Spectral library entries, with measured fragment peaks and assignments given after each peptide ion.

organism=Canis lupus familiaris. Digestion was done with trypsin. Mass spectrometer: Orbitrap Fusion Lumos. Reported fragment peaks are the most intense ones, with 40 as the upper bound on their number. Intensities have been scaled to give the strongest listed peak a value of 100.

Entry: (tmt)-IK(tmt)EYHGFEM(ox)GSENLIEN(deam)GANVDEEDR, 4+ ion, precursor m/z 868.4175
[175.12, 31] y1,
[230.17, 29] tag ion,
[290.15, 13] y2,
[473.33, 34],
[488.27, 22] b8+++,
[515.95, 15],
[548.23, 41] y4,
[551.34, 16],
[600.98, 14],
[622.32, 19],
[645.00, 26],
[653.39, 14],
[663.26, 31] y5,
[717.91, 20],
[773.42, 14],
[805.43, 16] b9++,
[836.45, 18],
[860.00, 20],
[862.82, 15],
[941.97, 21] b12++,
[947.41, 13] y8,
[1004.43, 36] y9,
[1024.04, 14],
[1119.46, 35] y10,
[1129.68, 21] b5,
[1186.70, 53] b6,
[1230.49, 18] y11-H2O,
[1231.47, 15] y11-NH3,
[1248.50, 48] y11,
[1264.59, 20],
[1333.77, 22] b7,
[1361.58, 21] y12,
[1462.81, 64] b8,
[1609.85, 23] b9,
[1725.91, 24],
[1735.89, 69] b11-H2O,
[1736.01, 100],
[1932.99, 37] b13-CH4SO,
[1996.99, 42] b13,
[2110.07, 13] b14
Chance of being right: 0.99

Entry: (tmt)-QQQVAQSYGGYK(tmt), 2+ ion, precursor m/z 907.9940
[173.15, 7],
[230.17, 100] tag ion,
[266.25, 7],
[330.23, 32] a1,
[334.08, 8],
[358.23, 52] b1,
[376.28, 36] y1,
[458.29, 11] a2,
[486.29, 44] b2,
[503.32, 14],
[539.34, 19] y2,
[560.65, 9],
[586.35, 20] a3,
[596.36, 17] y3,
[614.35, 70] b3,
[653.38, 44] y4,
[685.42, 30] a4,
[713.42, 38] b4,
[784.45, 33] b5,
[801.48, 10],
[816.45, 35] y5,
[884.51, 10] a6,
[896.71, 9],
[899.48, 19] parent-NH3++,
[903.48, 37] y6,
[912.51, 38] b6,
[948.92, 8],
[999.55, 17] b7,
[1031.54, 19] y7,
[1035.06, 9],
[1086.59, 8],
[1102.57, 65] y8,
[1201.64, 25] y9,
[1219.61, 11],
[1312.67, 11] y10-NH3,
[1329.71, 10] y10,
[1346.76, 9],
[1457.76, 16] y11,
[1656.86, 18],
[1657.85, 21]
Chance of being right: 0.99

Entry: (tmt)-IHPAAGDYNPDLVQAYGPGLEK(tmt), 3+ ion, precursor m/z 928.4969
[109.07, 6],
[147.98, 100],
[172.11, 7],
[175.12, 6],
[196.50, 6],
[213.09, 17] int(PD),
[230.17, 74] tag ion,
[246.21, 6],
[290.64, 9],
[315.26, 24] a1,
[326.17, 12] int(PDL),
[343.25, 42] b1,
[345.73, 7],
[351.87, 8],
[376.28, 33] y1,
[386.74, 8] y5++,
[430.29, 10],
[433.30, 8],
[480.31, 45] b2,
[505.32, 25] y2,
[513.78, 7],
[528.28, 8],
[532.37, 8],
[588.31, 18],
[618.40, 8] y3,
[675.43, 10] y4,
[772.48, 24] y5,
[829.50, 33] y6,
[891.49, 33] b7,
[902.39, 8],
[976.20, 8],
[993.57, 14],
[1168.60, 47] b9,
[1200.57, 9],
[1361.24, 9],
[1380.68, 18] b11,
[1514.73, 24],
[1698.86, 9],
[1702.85, 10],
[1767.15, 9]
Chance of being right: 0.99

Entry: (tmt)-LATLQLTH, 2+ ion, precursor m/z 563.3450
[101.07, 4] imm. Q,
[110.07, 28] imm. H,
[156.08, 100] y1,
[215.14, 3] int(TL),
[230.17, 24] tag ion,
[239.11, 19] y2-H2O,
[257.12, 24] y2,
[305.71, 5],
[315.26, 8] a1,
[326.17, 3],
[343.25, 19] b1,
[370.21, 4] y3,
[376.28, 5],
[386.30, 3] a2,
[414.29, 21] b2,
[471.31, 4],
[471.74, 3],
[481.24, 4] y4-NH3,
[487.34, 4] a3,
[497.33, 14] b3-H2O,
[508.78, 4],
[515.34, 58] b3,
[516.44, 3],
[530.27, 3],
[554.34, 5] parent-H2O++,
[600.43, 8] a4,
[610.41, 10] b4-H2O,
[628.42, 49] b4,
[645.45, 15],
[712.27, 3],
[728.49, 17] a5,
[756.48, 91] b5,
[793.76, 3],
[841.57, 6] a6,
[869.57, 24] b6,
[926.60, 6],
[942.61, 3] a7,
[952.60, 6] b7-H2O,
[970.61, 9] b7,
[1107.30, 3]
Chance of being right: 0.99

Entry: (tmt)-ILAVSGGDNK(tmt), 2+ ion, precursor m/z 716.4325
[173.15, 8],
[175.12, 8],
[186.15, 4],
[230.17, 100] tag ion,
[248.18, 5],
[255.15, 4],
[272.17, 26],
[315.26, 32] a1,
[343.25, 43] b1,
[358.23, 10],
[376.28, 17] y1,
[428.34, 5] a2,
[456.34, 35] b2,
[458.28, 4],
[473.29, 3] y2-NH3,
[490.32, 42] y2,
[515.30, 4],
[527.38, 42] b3,
[528.34, 5],
[587.38, 7],
[597.36, 3],
[598.45, 5] a4,
[605.35, 4] y3,
[615.37, 22],
[626.45, 17] b4,
[670.41, 4],
[688.42, 9],
[713.48, 7] b5,
[719.39, 14] y5,
[806.42, 35] y6,
[905.49, 19] y7,
[942.55, 17] b8,
[976.53, 27] y8,
[1056.60, 3] b9,
[1089.62, 30] y9,
[1160.58, 7],
[1202.70, 8],
[1273.74, 4],
[1274.74, 12],
[1276.75, 15]
Chance of being right: 0.99